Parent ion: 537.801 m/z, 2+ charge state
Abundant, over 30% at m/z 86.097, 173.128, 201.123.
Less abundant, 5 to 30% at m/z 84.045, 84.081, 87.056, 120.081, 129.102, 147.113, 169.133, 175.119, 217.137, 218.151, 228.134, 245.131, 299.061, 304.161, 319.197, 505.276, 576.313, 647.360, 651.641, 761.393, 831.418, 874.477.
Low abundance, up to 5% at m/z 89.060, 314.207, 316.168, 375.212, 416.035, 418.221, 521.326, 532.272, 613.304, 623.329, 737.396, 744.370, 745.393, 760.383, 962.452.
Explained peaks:
147.113,y1+
218.151,y2+
319.197,y3+
505.276,y4+
576.313,y5+
761.393,y7+
874.477,y8+
201.123,b2+
314.207,b3+
129.102,y1-H2O+
744.370,y7-NH3+
173.128,a2+
228.134,int(LN)
84.081,imm K-NH3
86.097,imm L/I
87.056,imm N
ID: SLLNAAWTAK [99%]
Modifications: none
Formula: C49H79N13O14
Calculated monoisotopic mass: 1073.5869 Da
Cleavages seen: 7 of 9
Source protein: DNA annealing helicase and endonuclease ZRANB3 (Zranb3, Q6NZP1)
Position in protein: 979-988
Organism: Mus musculus
Stretches of unproven order: S1-L2, N4-A5

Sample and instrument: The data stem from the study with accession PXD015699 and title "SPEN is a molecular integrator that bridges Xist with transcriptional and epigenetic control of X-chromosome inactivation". Sample origin: Mus musculus. Sample details: material: nuclear extract; extract: GFP-trap immunoprecipitate. Protease for the digest: trypsin. MS2 spectra: HCD, acquired on Q Exactive HF-X.